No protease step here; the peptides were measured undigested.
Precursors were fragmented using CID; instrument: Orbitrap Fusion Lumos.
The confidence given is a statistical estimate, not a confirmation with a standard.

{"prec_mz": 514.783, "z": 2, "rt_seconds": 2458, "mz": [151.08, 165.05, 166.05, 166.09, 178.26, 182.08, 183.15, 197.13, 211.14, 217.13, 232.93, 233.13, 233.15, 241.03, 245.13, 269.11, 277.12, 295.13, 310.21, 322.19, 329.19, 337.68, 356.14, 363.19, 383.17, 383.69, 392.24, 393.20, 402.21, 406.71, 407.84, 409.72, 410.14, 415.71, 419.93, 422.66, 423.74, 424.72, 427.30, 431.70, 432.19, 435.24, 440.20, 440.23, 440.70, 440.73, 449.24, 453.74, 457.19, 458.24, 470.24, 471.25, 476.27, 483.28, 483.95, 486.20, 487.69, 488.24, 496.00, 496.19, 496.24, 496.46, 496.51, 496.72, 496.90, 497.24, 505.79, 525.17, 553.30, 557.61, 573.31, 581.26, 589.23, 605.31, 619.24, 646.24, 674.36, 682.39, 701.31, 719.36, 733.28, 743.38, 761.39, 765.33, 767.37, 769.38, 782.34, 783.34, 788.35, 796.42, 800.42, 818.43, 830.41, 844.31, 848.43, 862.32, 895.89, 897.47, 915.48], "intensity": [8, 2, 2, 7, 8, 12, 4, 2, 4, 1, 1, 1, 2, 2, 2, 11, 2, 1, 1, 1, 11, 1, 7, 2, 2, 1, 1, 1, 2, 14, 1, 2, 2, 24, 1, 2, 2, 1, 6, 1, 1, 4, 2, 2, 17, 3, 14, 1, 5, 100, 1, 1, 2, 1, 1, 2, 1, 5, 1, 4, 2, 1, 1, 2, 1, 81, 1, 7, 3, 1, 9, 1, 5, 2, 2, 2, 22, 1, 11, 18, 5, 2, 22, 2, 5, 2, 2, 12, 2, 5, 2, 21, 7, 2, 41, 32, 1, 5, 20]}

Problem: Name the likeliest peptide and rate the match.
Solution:
* IPVNEKDTL	99%

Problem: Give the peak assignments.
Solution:
m/z 183.15: a2
m/z 211.14: b2
m/z 233.15: y2
m/z 310.21: b3
m/z 409.72: y7^2+
m/z 440.23: b8-H2O^2+
m/z 449.24: b8^2+
m/z 458.24: y8^2+
m/z 471.25: int VNEK
m/z 476.27: y4
m/z 553.30: b5
m/z 605.31: y5
m/z 719.36: y6
m/z 796.42: b7
m/z 800.42: y7-H2O
m/z 818.43: y7
m/z 897.47: b8
m/z 915.48: y8

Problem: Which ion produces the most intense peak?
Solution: Assignment for m/z 458.24: y8^2+, i.e. the last 8 residues (PVNEKDTL), charge 2+.

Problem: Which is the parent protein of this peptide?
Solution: Histone deacetylase complex subunit SAP30 (SAP30, O75446), residues 189 to 197.

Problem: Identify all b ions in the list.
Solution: b2, b3, b5, b7 and b8.

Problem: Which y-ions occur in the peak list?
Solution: y2, y4, y5, y6, y7 and y8.